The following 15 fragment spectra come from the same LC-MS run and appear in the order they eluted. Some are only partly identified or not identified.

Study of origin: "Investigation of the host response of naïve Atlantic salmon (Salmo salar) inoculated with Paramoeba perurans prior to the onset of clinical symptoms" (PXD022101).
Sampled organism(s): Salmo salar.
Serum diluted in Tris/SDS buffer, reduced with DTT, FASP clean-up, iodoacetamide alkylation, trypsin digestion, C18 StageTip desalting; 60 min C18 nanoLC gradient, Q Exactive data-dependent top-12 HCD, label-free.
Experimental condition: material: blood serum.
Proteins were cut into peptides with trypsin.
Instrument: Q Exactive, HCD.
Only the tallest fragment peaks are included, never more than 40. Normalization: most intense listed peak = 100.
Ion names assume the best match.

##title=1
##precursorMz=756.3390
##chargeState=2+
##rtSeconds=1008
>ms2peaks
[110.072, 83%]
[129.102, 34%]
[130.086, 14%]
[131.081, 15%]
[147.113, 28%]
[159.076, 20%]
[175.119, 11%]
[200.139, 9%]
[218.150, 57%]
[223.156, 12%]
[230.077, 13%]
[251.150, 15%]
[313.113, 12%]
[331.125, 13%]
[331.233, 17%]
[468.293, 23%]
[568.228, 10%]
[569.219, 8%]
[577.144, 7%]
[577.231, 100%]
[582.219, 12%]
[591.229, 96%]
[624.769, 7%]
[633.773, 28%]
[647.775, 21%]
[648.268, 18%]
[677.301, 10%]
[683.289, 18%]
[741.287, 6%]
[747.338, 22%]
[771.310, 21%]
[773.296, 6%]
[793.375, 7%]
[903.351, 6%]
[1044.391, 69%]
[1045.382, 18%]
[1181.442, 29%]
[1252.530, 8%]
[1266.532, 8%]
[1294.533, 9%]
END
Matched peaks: H immonium (110.072), y1-H2O (129.102), y1-NH3 (130.086), a2 (131.081), y1 (147.113), b2 (159.076), y2-H2O (200.139), y2 (218.150), internal HI-CO (223.156), internal HI (251.150), y3 (331.233), y4 (468.293), b11-H2O^2 (582.219), b11^2 (591.229), b12^2 (647.775), y12^2 (677.301), b13^2 (683.289), b7 (741.287), parent-H2O^2 (747.338), b10 (1044.391), b11 (1181.442), a12 (1266.532), b12 (1294.533)
Candidates: {"SATC(+57.02)GLETSDHIAK plus a sodium ion in place of a proton (+21.982 Da), site not determined": 0.40, "other": 0.60}

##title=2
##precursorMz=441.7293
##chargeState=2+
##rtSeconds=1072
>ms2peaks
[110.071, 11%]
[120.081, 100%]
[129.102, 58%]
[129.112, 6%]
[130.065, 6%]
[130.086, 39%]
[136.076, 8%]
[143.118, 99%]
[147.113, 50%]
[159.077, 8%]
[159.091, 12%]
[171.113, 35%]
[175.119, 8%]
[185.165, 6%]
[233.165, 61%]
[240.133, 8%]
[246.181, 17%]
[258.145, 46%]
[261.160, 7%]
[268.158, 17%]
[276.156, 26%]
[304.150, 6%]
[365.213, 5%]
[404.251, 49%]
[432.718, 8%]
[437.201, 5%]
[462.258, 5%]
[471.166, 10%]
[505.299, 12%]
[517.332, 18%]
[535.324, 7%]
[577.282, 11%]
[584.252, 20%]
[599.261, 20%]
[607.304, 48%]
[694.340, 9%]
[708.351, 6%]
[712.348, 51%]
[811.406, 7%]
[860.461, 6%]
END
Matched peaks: y1-H2O (129.102), y1-NH3 (130.086), a2 (143.118), y1 (147.113), b2 (171.113), y2-H2O (258.145), y2 (276.156), parent-H2O^2 (432.718), internal LSVD(+21.98) (437.201), y5 (599.261), b6 (607.304), y6-H2O (694.340), y6 (712.348), y7 (811.406)
Candidates: {"AVLSVDEK with a sodium ion in place of a proton (+21.982 Da); the site is not settled": 0.90}
Protein match: Alpha-1-antitrypsin homolog (LOC106608112, A0A1S3SAE4); Protein positions: 368-375

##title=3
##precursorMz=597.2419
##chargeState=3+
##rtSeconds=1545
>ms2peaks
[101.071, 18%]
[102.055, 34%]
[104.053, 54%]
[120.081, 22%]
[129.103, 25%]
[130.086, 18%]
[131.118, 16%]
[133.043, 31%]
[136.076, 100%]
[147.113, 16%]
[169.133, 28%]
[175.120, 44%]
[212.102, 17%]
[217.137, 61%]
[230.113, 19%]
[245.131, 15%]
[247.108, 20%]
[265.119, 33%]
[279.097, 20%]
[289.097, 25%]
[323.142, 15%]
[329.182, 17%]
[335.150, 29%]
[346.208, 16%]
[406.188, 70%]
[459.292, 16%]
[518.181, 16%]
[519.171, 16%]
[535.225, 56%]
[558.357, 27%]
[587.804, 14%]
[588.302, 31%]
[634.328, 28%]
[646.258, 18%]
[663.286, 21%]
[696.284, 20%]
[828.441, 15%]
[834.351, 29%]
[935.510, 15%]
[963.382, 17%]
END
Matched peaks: Q immonium (101.071), E immonium (102.055), M immonium (104.053), C(cam) immonium (133.043), Y immonium (136.076), y1 (175.120), a2 (217.137), b2 (245.131), internal C(+57.02)AG (289.097), y5-H2O^2 (323.142), y2 (335.150), y3 (406.188), y4 (535.225), y5-NH3 (646.258), y5 (663.286), b6 (696.284), y7 (834.351), y8 (963.382)
Candidates: {"MLC(+57.02)AGYMEGNQEAC(+57.02)R": 0.99}
Theoretical neutral mass: 1788.7052 Da; Protein match: Coagulation factor VIIi (f7i, A0ABM3D8P3); Protein positions: 366-380; Cleavage: one end was not made by the enzyme

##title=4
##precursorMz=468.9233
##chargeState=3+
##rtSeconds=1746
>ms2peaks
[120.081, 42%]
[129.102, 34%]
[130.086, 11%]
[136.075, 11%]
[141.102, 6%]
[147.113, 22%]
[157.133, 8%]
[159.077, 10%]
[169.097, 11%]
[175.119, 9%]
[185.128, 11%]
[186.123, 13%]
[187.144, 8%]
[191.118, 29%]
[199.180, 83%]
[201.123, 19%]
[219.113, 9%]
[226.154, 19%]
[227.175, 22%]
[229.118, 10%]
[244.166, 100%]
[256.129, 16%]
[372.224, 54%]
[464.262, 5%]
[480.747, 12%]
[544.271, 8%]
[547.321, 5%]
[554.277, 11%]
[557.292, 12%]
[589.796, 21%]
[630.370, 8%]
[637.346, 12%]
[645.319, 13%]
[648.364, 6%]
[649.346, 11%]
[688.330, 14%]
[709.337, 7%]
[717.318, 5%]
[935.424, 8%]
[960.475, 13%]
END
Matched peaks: F immonium (120.081), y1-H2O (129.102), y1-NH3 (130.086), y1 (147.113), internal LA-CO (157.133), internal LA (185.128), internal AF-CO (191.118), a2 (199.180), internal AF (219.113), y2-H2O (226.154), b2 (227.175), y2 (244.166), y8^2 (480.747), y9^2 (554.277), y5 (557.292), y10^2 (589.796), y6 (688.330), y8 (960.475)
Candidates: {"LLAFSK(+57.02)MSPEPK": 0.75, "other": 0.25}

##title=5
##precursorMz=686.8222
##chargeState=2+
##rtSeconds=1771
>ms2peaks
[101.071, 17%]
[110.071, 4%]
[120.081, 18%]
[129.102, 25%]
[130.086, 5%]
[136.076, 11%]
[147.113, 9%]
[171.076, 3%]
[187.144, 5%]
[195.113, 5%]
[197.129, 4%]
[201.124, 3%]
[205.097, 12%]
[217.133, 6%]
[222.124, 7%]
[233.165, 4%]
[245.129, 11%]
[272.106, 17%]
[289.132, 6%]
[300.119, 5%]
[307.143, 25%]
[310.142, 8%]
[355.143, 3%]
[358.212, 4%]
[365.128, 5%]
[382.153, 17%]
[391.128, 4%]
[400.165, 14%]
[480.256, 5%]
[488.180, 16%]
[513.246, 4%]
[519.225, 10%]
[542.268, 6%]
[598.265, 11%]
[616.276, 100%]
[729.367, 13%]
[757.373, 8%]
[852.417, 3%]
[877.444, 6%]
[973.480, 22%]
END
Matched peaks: Q immonium (101.071), F immonium (120.081), y1-H2O (129.102), y1-NH3 (130.086), y1 (147.113), internal PP (195.113), internal PF-CO (217.133), internal PF (245.129), b2 (272.106), y2-H2O (289.132), y2 (307.143), internal PPD (310.142), internal PFL (358.212), b3-H2O (382.153), b3 (400.165), y4 (519.225), y9-H2O^2 (542.268), y5-H2O (598.265), y5 (616.276), y6 (729.367), b6 (757.373), y8 (973.480)
Candidates: {"C(+39.99)KQPFLPPDC(+57.02)K": 0.75, "other": 0.25}

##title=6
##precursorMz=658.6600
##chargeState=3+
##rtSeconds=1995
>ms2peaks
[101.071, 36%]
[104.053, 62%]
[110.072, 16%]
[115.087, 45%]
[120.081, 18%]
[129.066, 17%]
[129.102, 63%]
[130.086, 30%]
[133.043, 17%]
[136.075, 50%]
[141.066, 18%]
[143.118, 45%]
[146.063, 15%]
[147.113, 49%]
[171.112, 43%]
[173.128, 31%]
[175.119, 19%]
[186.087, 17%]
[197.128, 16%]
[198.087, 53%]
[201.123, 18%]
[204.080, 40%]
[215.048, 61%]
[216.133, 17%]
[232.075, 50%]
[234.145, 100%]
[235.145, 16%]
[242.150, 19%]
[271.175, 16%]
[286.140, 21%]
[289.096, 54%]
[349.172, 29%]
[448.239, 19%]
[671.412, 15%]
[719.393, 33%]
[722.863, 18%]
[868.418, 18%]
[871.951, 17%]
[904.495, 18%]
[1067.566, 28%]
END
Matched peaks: internal GA-CO (101.071), internal GA (129.066), y1-H2O (129.102), y1-NH3 (130.086), C(cam) immonium (133.043), Y immonium (136.075), internal GL-CO (143.118), y1 (147.113), internal GL (171.112), internal TV-CO (173.128), internal GAG (186.087), internal TV (201.123), a2 (204.080), y2-H2O (216.133), b2 (232.075), y2 (234.145), internal AGL (242.150), internal GLD (286.140), b3 (289.096), y3 (349.172), y4 (448.239), y7 (719.393), y12^2 (722.863), y16^2 (871.951), y9 (1067.566)
Candidates: {"AC(+57.02)GAGLDYVYK(+57.02)ATVVDSK": 0.75, "other": 0.25}

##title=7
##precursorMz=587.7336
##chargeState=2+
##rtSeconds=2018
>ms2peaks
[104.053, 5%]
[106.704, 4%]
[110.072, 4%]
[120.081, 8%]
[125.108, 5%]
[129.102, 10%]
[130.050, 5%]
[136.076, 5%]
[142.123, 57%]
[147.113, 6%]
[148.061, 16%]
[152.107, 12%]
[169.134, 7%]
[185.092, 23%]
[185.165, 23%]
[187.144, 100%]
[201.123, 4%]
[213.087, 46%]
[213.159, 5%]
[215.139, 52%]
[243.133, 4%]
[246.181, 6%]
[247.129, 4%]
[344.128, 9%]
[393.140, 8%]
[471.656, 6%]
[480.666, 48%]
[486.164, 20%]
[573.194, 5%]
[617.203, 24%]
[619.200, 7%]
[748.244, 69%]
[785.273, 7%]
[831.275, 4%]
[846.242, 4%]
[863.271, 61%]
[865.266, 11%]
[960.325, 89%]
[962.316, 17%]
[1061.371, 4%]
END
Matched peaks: none
Candidates: unknown

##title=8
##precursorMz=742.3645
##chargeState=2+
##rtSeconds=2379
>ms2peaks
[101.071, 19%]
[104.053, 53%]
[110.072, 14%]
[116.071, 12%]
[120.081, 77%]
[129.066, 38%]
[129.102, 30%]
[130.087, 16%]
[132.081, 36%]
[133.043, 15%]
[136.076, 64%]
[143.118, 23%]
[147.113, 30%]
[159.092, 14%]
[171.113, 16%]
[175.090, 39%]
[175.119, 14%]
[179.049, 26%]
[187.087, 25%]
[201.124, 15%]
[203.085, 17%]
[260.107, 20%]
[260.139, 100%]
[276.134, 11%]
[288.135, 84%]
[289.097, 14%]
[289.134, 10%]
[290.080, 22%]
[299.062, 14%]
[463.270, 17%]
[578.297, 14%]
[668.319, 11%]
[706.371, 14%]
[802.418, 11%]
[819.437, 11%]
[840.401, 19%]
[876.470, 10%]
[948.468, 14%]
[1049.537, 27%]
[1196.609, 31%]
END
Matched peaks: Q immonium (101.071), M immonium (104.053), F immonium (120.081), y1-H2O (129.102), y1-NH3 (130.087), y1 (147.113), W immonium (159.092), a2 (260.139), b2 (288.135), y3 (463.270), y4 (578.297), y6-NH3 (802.418), y6 (819.437), y7 (948.468), y8 (1049.537), y9 (1196.609)
Candidates: {"TWFTEQLDK(+57.02)MK": 0.70, "other": 0.30}

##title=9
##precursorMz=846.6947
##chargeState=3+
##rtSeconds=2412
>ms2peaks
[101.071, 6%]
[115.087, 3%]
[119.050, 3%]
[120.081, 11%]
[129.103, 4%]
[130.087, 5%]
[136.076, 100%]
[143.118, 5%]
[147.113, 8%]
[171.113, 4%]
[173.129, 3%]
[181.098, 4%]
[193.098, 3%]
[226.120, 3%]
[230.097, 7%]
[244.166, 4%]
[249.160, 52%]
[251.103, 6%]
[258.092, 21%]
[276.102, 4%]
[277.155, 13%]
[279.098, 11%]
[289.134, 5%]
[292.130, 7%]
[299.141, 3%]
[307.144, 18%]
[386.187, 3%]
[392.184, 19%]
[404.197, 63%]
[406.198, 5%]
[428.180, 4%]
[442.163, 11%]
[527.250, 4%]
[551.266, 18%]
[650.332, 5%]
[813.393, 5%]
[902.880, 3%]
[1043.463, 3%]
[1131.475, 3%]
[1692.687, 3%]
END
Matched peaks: Q immonium (101.071), F immonium (120.081), y1-H2O (129.103), y1-NH3 (130.087), Y immonium (136.076), y1 (147.113), internal QP (226.120), internal PC(+57.02)-CO (230.097), a2 (249.160), internal YD-CO (251.103), internal PC(+57.02) (258.092), b2 (277.155), internal YD (279.098), y2-H2O (289.134), internal YQ (292.130), y2 (307.144), y3-H2O (386.187), b3 (392.184), y3 (404.197), internal YDY (442.163), y4 (551.266), y5 (650.332), y6 (813.393), y18^2 (1131.475)
Candidates: {"IYDYYQPSDQAETEYVFPC(+57.02)K with a sodium ion in place of a proton (+21.982 Da); the site is not settled": 0.40, "other": 0.60}

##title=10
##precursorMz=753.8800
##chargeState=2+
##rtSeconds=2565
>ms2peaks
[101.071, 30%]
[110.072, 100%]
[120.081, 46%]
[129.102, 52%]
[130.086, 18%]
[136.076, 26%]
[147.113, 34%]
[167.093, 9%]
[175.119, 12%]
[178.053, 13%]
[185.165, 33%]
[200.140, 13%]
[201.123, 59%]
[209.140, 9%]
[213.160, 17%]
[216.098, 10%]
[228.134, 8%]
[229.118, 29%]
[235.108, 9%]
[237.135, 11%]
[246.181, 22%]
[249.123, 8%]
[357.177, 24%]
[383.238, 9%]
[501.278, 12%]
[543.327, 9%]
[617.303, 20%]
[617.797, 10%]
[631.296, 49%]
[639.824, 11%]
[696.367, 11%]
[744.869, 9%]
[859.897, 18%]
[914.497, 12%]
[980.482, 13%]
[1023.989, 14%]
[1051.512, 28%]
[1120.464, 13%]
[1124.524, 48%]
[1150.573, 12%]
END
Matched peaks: Q immonium (101.071), H immonium (110.072), F immonium (120.081), y1-H2O (129.102), y1-NH3 (130.086), y1 (147.113), internal QV-CO (200.140), a2 (201.123), internal HV-CO (209.140), internal QV (228.134), b2 (229.118), internal HV (237.135), y2 (246.181), b3 (357.177), y3 (383.238), b11^2 (631.296), y11^2 (639.824), y12^2 (696.367), y8 (980.482), y9 (1051.512), b10 (1124.524)
Candidates: {"DLQVAGEFLEHVK with a sodium ion in place of a proton (+21.982 Da); the site is not settled": 0.90}
Protein match: Complement component C9 (c9, A0A1S3LT49); Protein positions: 310-322

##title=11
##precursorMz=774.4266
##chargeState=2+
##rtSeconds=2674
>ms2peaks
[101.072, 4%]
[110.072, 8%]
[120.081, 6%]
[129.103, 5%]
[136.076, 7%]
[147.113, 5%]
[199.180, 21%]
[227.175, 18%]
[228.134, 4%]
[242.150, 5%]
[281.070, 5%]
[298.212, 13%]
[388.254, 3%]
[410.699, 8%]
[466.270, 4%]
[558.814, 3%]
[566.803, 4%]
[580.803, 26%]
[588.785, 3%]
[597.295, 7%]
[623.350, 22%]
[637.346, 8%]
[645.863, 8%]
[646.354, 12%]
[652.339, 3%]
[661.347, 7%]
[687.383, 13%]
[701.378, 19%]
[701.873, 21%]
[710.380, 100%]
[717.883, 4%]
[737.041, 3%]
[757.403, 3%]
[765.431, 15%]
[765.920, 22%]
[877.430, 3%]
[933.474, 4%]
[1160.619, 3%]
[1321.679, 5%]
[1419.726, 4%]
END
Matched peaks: Q immonium (101.072), y1-H2O (129.103), y1 (147.113), a2 (199.180), b2 (227.175), b3 (298.212), y3 (388.254), y11-H2O^2 (652.339), y11^2 (661.347), y12^2 (717.883), parent-H2O^2 (765.431), parent-NH3^2 (765.920), y7-H2O (877.430), b8 (933.474), b10 (1160.619), y11 (1321.679)
Candidates: {"IIAIQNEILNLQK and a calcium ion in place of two protons (+37.947 Da), position not fixed by the fragments": 0.90}
Protein match: Leucine-rich repeat-containing protein DDB_G0290503 isoform X1 (LOC106569441, A0ABM3CUI0)

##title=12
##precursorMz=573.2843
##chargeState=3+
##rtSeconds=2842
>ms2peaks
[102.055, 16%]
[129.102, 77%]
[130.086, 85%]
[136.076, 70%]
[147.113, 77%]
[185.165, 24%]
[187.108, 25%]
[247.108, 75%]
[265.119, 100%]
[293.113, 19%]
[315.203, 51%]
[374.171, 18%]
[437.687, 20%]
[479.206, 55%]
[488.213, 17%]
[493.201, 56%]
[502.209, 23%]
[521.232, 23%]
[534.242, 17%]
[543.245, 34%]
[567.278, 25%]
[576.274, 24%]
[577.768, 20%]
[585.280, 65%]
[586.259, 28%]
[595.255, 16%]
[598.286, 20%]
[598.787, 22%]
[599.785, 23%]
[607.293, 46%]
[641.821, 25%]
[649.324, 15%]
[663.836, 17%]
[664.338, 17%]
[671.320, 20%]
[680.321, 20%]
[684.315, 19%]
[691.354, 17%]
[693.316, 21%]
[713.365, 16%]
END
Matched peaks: a1 (102.055), y1-H2O (129.102), y1-NH3 (130.086), Y immonium (136.076), y1 (147.113), internal VS (187.108), a2 (265.119), b2 (293.113), y3 (315.203), b3-H2O (374.171), parent-H2O^3 (567.278), y11-H2O^2 (598.286), y11-H2O^2 isotope (598.787), y11^2 (607.293), y12^2 (663.836), y12^2 isotope (664.338), y13^2 (713.365)
Candidates: {"EYVLPSFEVSLTPAK and a calcium ion in place of two protons (+37.947 Da), position not fixed by the fragments": 0.40, "other": 0.60}

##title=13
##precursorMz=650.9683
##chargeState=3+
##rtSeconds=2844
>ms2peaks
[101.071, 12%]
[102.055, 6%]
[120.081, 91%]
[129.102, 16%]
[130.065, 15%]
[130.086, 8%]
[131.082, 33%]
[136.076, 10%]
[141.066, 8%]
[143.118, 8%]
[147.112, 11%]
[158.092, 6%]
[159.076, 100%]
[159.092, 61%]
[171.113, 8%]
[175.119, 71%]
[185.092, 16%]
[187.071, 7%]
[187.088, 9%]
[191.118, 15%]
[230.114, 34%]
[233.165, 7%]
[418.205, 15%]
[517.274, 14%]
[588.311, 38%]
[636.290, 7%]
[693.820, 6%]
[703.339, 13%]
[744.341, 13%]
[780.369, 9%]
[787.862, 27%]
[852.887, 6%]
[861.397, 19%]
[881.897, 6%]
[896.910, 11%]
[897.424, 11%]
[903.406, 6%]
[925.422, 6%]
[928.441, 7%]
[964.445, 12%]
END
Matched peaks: none
Candidates: unassigned

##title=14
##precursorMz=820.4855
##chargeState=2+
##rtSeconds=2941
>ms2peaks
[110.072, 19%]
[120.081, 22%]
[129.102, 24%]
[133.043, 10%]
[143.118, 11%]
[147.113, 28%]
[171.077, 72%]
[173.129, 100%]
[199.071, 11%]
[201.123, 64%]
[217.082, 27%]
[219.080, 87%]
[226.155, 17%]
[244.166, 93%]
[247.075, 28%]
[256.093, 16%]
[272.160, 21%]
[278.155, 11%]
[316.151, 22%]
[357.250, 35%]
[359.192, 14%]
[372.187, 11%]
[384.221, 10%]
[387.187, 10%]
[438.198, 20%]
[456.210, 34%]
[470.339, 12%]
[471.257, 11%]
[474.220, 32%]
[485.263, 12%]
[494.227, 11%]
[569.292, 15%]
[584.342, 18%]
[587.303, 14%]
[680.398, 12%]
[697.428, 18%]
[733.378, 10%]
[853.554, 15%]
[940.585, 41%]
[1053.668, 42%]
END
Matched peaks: y1-H2O (129.102), y1 (147.113), a2 (173.129), internal DT-H2O (199.071), b2 (201.123), internal DT (217.082), y2-H2O (226.155), y2 (244.166), internal TGI (272.160), b3 (316.151), y3 (357.250), internal LSGN (372.187), internal LDTG (387.187), b5-H2O (456.210), y4 (470.339), b5 (474.220), b6-H2O (569.292), b6 (587.303), y8 (853.554), y9 (940.585), y10 (1053.668)
Candidates: {"SLDTGILSGNIVILPK": 0.99}
Theoretical neutral mass: 1638.9556 Da; Cleavage: one end was not made by the enzyme

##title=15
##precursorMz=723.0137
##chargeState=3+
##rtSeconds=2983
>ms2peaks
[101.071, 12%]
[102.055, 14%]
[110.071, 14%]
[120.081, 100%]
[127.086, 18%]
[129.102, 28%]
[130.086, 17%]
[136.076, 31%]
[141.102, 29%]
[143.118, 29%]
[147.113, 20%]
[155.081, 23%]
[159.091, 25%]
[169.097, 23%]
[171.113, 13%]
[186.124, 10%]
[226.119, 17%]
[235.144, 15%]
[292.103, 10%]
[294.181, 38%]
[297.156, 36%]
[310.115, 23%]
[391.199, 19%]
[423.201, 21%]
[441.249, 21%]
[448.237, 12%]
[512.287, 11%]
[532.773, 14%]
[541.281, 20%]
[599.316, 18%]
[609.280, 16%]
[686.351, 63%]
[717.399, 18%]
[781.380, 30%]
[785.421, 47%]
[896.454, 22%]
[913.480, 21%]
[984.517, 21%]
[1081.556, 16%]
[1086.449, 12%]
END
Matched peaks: Q immonium (101.071), H immonium (110.071), F immonium (120.081), internal GP-CO (127.086), y1-H2O (129.102), y1-NH3 (130.086), internal PA-CO (141.102), y1 (147.113), internal GP (155.081), W immonium (159.091), internal PA (169.097), internal GPA (226.119), b3-H2O (292.103), y2 (294.181), internal PAQ (297.156), b3 (310.115), b4 (423.201), y3 (441.249), y8-H2O^2 (448.237), y4 (512.287), y10-NH3^2 (532.773), y10^2 (541.281), y5 (599.316), b5 (609.280), y6 (686.351), y7 (785.421), y8-NH3 (896.454), y8 (913.480), y9 (984.517), y10 (1081.556)
Candidates: {"GDHLWN(+0.98)GFTGPAQVSSAFFK": 0.90}
Theoretical neutral mass: 2166.0171 Da; Protein match: Hemopexin (hpxb, A0A1S3MVQ2); Protein positions: 69-88